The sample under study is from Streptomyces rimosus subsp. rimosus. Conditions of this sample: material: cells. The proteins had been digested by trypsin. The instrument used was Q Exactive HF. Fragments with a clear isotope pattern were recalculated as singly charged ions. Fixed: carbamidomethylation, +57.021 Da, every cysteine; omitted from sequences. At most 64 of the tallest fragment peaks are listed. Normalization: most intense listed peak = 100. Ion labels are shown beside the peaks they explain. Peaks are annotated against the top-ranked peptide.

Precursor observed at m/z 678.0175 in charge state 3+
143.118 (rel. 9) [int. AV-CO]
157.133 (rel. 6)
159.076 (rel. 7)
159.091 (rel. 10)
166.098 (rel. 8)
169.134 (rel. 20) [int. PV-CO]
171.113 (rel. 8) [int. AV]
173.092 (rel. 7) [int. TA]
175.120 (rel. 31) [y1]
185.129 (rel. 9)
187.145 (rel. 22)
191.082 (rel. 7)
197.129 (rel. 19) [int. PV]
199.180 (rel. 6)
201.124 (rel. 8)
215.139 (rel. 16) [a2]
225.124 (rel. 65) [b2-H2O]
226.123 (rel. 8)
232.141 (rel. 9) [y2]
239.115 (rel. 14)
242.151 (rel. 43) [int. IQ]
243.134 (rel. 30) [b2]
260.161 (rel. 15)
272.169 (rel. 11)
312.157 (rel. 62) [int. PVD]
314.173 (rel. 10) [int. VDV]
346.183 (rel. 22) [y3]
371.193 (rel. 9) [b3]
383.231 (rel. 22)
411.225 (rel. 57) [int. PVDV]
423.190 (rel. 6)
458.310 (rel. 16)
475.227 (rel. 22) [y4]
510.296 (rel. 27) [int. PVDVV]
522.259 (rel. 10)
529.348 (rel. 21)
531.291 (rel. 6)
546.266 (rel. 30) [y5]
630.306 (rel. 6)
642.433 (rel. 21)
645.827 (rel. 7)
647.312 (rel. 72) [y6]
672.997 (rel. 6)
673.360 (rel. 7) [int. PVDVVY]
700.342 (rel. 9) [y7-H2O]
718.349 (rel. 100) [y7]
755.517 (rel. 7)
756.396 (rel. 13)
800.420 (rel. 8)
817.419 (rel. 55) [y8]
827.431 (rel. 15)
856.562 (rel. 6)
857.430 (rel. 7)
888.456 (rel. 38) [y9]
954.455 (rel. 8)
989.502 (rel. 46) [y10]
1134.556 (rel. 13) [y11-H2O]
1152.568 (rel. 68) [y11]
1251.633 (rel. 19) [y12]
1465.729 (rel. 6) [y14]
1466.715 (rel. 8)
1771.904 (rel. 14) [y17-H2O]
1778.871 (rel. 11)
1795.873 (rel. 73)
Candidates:
1. [+42.0106]-SIQPVDVVYTAVATAENGR	near certain, 99%
PTMs: acetylation on the N-terminus
Molecular formula: C88H142N24O31
Calculated mass: 2031.0273 Da
Error: +1.7 ppm
Bonds covered: 15 of 18
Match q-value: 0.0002
Protein's organism: Streptomyces rimosus
Measured neutral mass: 2031.031 Da
Order not fixed by the main ion series: S1-I2, P4-V5, D6-V7